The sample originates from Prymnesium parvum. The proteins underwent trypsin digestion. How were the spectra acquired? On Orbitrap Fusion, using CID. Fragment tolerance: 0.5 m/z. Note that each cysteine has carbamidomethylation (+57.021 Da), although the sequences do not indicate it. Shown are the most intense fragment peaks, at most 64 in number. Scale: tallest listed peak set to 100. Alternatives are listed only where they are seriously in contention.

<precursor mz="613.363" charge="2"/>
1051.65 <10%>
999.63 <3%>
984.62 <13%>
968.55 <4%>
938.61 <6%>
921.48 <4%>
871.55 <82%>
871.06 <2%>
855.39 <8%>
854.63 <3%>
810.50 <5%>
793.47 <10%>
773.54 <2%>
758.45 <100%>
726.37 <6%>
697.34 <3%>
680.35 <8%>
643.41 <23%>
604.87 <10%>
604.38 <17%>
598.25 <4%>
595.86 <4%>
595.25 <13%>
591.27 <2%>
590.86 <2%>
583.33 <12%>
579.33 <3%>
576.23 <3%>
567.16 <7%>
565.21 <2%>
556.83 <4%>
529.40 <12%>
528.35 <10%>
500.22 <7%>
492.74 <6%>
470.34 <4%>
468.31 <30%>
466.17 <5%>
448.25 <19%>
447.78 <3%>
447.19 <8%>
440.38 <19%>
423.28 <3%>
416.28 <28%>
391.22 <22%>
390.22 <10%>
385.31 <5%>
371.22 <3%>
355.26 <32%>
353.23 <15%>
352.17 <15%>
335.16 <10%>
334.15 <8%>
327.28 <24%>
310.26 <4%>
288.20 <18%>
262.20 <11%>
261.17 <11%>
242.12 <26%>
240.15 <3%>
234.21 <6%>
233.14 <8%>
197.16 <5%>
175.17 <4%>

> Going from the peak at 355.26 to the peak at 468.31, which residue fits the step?
The match is leucine or isoleucine (L/I): gap 113.05, residue mass 113.08.

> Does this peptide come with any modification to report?
No, nothing to report.

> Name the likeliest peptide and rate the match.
{"LGALLDNLQLR": "99%"}

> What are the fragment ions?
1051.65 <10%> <b10>
999.63 <3%> <?>
984.62 <13%> <y8>
968.55 <4%> <?>
938.61 <6%> <b9>
921.48 <4%> <b9-NH3>
871.55 <82%> <y7>
871.06 <2%> <?>
855.39 <8%> <?>
854.63 <3%> <?>
810.50 <5%> <b8>
793.47 <10%> <b8-NH3>
773.54 <2%> <?>
758.45 <100%> <y6>
726.37 <6%> <?>
697.34 <3%> <b7>
680.35 <8%> <b7-NH3>
643.41 <23%> <y5>
604.87 <10%> <?>
604.38 <17%> <precursor-H2O++>
598.25 <4%> <?>
595.86 <4%> <?>
595.25 <13%> <?>
591.27 <2%> <?>
590.86 <2%> <?>
583.33 <12%> <b6>
579.33 <3%> <?>
576.23 <3%> <?>
567.16 <7%> <?>
565.21 <2%> <?>
556.83 <4%> <y10++>
529.40 <12%> <y4>
528.35 <10%> <y9++>
500.22 <7%> <?>
492.74 <6%> <?>
470.34 <4%> <?>
468.31 <30%> <b5>
466.17 <5%> <?>
448.25 <19%> <?>
447.78 <3%> <?>
447.19 <8%> <?>
440.38 <19%> <a5>
423.28 <3%> <?>
416.28 <28%> <y3>
391.22 <22%> <?>
390.22 <10%> <?>
385.31 <5%> <?>
371.22 <3%> <?>
355.26 <32%> <b4>
353.23 <15%> <?>
352.17 <15%> <?>
335.16 <10%> <?>
334.15 <8%> <?>
327.28 <24%> <a4>
310.26 <4%> <?>
288.20 <18%> <y2>
262.20 <11%> <?>
261.17 <11%> <?>
242.12 <26%> <b3>
240.15 <3%> <?>
234.21 <6%> <?>
233.14 <8%> <?>
197.16 <5%> <?>
175.17 <4%> <y1>